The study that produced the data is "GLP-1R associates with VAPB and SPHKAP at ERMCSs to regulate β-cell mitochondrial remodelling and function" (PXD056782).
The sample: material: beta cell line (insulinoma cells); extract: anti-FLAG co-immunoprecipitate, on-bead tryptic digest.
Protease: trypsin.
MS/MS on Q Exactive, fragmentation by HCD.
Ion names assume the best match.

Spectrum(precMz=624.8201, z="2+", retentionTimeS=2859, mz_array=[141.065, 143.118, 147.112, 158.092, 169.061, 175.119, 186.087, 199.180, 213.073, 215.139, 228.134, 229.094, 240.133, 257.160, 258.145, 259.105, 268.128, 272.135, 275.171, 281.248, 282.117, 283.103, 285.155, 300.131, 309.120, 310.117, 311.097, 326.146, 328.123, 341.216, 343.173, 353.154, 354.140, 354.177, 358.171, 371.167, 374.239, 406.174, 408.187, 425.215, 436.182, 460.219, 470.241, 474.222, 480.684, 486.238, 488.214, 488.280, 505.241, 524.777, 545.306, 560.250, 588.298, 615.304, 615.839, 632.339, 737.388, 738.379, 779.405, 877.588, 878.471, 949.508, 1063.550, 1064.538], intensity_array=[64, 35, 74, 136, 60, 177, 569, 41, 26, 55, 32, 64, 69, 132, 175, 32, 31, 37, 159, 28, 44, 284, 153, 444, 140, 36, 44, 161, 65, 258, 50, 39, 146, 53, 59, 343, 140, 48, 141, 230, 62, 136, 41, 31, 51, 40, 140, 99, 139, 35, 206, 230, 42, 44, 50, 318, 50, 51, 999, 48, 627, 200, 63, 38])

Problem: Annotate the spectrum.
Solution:
- y1+ +K, 147.112
- y2+ +Q, 275.171
- y3+ +V, 374.239
- y4+ +N, 488.280
- y5+ +G, 545.306
- y6+ +S, 632.339
- y7+ +F, 779.405
- y8+ +V, 878.471
- y9+ +A, 949.508
- y10+ +N, 1063.550
- b2+ +AN, 186.087
- b3+ +N, 300.131
- b4+ +A, 371.167
- b5+ +V, 470.241
- y2-H2O+, 257.160
- y2-NH3+, 258.145
- y6-NH3+, 615.304
- b2-NH3+, 169.061
- b3-H2O+, 282.117
- b3-NH3+, 283.103
- b4-H2O+, 353.154
- b4-NH3+, 354.140
- a2+, 158.092
- a3+, 272.135
- a4+, 343.173
- internal-VQ, 228.134
- internal-NN, 229.094
- internal-SGN, 259.105
- internal-NAV, 285.155
- internal-SGNV, 358.171
- internal-FSGN, 406.174

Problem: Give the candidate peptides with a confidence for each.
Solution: {"ANNAVFSGNVQK": 0.99}

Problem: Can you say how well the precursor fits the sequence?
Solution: Using the theoretical m/z of 624.8202, one obtains an error of -0.2 ppm.